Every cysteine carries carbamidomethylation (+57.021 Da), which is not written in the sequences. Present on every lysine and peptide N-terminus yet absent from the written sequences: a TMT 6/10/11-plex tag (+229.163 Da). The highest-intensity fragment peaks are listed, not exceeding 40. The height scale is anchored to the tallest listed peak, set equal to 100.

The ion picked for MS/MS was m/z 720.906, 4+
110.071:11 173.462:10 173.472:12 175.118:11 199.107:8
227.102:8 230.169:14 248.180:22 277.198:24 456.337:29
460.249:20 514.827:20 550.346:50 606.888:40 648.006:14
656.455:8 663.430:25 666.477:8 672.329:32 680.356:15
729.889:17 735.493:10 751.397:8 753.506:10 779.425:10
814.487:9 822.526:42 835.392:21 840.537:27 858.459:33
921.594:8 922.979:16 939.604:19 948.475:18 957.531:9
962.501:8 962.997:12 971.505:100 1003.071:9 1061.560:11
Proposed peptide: ILPLSSVPEGTVVSNVEEKPGDR
How sure: almost certain, 99%
Other contenders: -
Theoretical neutral mass: 2879.6010 Da | Explained intensity: 54% | Backbone bonds with an ion: 11 of 22 | Source protein: 60S ribosomal protein L2-like protein (CTHT_0023090, G0S4P8) | Position in protein: 101-123 | Protein's organism: Chaetomium thermophilum | Observed mass: 2879.595 Da | Order not shown by the fragments: I1-L2, P3-L4, G10-T11, S14-D22
Explained peaks:
ion	m/z
y(1)	175.118
internal-PE-CO	199.107
internal-PE	227.102
cleaved tag	230.169
b(2)	456.337
y(16) 3+	648.006
b(4)	666.477
y(10) 2+	680.356
y(11) 2+	729.889
b(5)-H2O	735.493
b(5)	753.506
y(12) 2+	779.425
b(6)-H2O	822.526
b(6)	840.537
y(14) 2+	858.459
b(7)-H2O	921.594
y(15) 2+	922.979
b(7)	939.604
y(16)-H2O 2+	962.501
y(16)-NH3 2+	962.997
y(16) 2+	971.505

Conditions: The specimen is from Thermochaetoides thermophila. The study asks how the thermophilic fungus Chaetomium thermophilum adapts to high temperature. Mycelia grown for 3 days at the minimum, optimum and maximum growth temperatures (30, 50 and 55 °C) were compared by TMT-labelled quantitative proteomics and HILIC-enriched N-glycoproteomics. Peptides were produced with trypsin as the protease. Instrument: Q Exactive Plus (fragmentation by HCD).